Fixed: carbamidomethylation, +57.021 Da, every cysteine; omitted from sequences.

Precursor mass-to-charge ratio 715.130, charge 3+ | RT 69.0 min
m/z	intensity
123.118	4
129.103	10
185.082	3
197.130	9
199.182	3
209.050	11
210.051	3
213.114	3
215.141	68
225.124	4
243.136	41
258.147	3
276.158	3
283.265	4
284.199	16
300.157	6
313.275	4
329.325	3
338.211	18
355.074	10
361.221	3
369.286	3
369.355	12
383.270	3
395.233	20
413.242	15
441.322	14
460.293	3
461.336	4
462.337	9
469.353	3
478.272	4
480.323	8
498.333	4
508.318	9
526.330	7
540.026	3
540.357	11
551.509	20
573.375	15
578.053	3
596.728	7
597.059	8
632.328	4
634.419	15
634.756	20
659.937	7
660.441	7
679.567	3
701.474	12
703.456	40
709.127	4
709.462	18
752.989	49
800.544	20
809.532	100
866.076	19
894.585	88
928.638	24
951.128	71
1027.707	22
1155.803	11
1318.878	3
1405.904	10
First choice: EILGIIVSYKVKVKLVVSR (prob. 99%)
PTMs: none
Calculated monoisotopic mass: 2142.3504 Da
Explained intensity: 82%
Cleavages seen: 15 of 18
Protein match: Beta-arrestin-1 (ARRB1, P49407)
Residues: 313-331
Species: Homo sapiens
Measured neutral mass: 2142.368 Da
Order not fixed by the main ion series: E1-I2, V17-R19
Annotated peaks:
y14++: 809.532
y16++: 894.585
y17++: 951.128
a2: 215.141
y13++: 752.989
b2: 243.136
y12++: 703.456
y8: 928.638
y9: 1027.707
y7: 800.544
b4-H2O: 395.233
y17+++ isotope: 634.756
y15++: 866.076
precursor-NH3+++: 709.462
b3-H2O: 338.211
ILG internal: 284.199
y17+++: 634.419
b4: 413.242
y5: 573.375
y6: 701.474
y10: 1155.803
y12: 1405.904
b5-H2O: 508.318
y16+++ isotope: 597.059
y11++ isotope: 660.441
b5: 526.330
y11++: 659.937
y16+++: 596.728
b2-H2O: 225.124
VSYK internal: 478.272
a5: 498.333
precursor-H2O+++: 709.127
y3: 361.221
y4: 460.293
GIIV internal: 383.270
KVKL internal: 469.353
y11: 1318.878

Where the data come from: Sample: Homo sapiens. The peptides result from digestion with trypsin. The data were collected using HCD fragmentation.